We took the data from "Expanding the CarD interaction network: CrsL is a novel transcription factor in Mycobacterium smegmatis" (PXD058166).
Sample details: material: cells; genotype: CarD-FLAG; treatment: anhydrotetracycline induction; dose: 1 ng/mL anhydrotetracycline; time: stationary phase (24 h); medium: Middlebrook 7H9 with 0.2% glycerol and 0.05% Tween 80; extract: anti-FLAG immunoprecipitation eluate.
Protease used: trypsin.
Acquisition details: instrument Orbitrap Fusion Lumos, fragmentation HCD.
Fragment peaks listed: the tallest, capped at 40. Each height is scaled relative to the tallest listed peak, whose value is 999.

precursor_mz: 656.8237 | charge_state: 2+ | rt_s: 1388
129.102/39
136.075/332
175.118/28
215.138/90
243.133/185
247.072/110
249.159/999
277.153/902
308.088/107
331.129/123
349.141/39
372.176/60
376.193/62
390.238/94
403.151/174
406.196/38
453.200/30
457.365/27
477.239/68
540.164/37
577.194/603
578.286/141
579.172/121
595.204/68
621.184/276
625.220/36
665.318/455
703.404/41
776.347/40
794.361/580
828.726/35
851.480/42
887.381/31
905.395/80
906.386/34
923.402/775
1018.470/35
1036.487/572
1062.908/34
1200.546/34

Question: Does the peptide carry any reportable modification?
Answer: No, none.

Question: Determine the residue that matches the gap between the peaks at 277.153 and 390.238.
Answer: The gap equals 113.085 and corresponds to leucine or isoleucine (L/I), which has a residue mass of 113.084.

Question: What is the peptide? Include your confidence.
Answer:
1. LYIEESTTNSR, probability 0.99

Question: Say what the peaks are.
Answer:
249.159 a2
277.153 b2
923.402 y8
794.361 y7
1036.487 y9
665.318 y6
136.075 Imm-Y
243.133 IE internal
578.286 y5
390.238 b3
215.138 IE-CO internal
905.395 y8-H2O
477.239 y4
376.193 y3
372.176 IEE internal
776.347 y7-H2O
406.196 YIE internal
1018.470 y9-H2O
453.200 y8-H2O^2
175.118 y1

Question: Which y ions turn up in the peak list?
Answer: y1, y3, y4, y5, y6, y7, y8 and y9.

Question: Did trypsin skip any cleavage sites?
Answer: Missed sites: 0.